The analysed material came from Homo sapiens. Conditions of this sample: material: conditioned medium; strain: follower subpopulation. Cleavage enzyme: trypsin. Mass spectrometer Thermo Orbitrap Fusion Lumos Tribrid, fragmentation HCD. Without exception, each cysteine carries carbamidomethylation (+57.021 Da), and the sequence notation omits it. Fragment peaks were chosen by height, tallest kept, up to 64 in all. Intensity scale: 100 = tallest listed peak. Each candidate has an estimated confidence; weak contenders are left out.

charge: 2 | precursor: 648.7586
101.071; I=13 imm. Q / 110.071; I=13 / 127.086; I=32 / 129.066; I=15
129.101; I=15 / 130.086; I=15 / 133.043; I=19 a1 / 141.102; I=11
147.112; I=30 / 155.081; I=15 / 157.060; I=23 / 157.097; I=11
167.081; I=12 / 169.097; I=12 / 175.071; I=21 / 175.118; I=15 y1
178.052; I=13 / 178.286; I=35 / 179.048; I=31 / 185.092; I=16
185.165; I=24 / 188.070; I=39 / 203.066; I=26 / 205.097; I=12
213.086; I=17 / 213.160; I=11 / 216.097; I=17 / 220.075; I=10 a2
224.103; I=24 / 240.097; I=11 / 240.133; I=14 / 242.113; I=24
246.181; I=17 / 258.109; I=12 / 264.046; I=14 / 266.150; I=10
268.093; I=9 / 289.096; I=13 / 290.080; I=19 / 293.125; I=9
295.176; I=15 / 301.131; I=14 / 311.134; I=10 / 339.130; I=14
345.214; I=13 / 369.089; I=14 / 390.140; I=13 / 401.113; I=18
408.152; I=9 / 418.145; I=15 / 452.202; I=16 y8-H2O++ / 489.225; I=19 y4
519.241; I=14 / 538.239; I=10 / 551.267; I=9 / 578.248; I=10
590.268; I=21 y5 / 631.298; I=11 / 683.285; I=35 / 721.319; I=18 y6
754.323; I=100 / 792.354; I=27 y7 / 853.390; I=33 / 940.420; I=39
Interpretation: CSQEAMTGPCR (moderate, 80%)